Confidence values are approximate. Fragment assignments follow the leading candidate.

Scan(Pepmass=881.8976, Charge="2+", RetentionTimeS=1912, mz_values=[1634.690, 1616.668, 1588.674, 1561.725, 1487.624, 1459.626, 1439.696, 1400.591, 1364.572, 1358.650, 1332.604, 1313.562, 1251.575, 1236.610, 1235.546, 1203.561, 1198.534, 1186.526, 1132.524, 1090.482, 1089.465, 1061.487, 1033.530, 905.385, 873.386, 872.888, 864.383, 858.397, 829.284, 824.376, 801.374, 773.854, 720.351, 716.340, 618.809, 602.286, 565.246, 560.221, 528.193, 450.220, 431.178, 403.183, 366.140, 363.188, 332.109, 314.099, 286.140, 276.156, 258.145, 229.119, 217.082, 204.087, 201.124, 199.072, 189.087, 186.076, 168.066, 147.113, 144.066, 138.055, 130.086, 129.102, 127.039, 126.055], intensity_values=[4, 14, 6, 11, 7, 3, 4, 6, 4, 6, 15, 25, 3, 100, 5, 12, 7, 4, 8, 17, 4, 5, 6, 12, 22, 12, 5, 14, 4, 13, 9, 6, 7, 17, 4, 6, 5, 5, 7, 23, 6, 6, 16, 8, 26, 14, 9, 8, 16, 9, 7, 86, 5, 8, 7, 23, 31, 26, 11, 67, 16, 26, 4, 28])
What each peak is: y1 at 147.113, y2 at 276.156, y13 at 1364.572, b2 at 286.140, b14 at 1487.624, b15 at 1616.668, y1-NH3 at 130.086, y14-H2O at 1459.626, y15-H2O at 1588.674, a1 at 129.102, a2 at 258.145, parent-H2O++ at 872.888, parent-NH3++ at 873.386
Peptide: [Carbamidomethyl]-VEISNGNESSNNQGEK (40%)
Measured neutral mass: 1761.781 Da

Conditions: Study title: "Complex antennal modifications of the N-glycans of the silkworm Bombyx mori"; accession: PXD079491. The sample derives from Bombyx mori. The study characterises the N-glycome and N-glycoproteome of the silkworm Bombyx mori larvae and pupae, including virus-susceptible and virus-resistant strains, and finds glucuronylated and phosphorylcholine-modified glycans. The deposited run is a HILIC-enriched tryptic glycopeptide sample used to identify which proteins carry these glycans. Sample details: extract: HILIC glycopeptide enrichment, trypsin in-solution digest. Proteins were subjected to digestion with trypsin. Instrument = Q Exactive HF; fragmentation = HCD.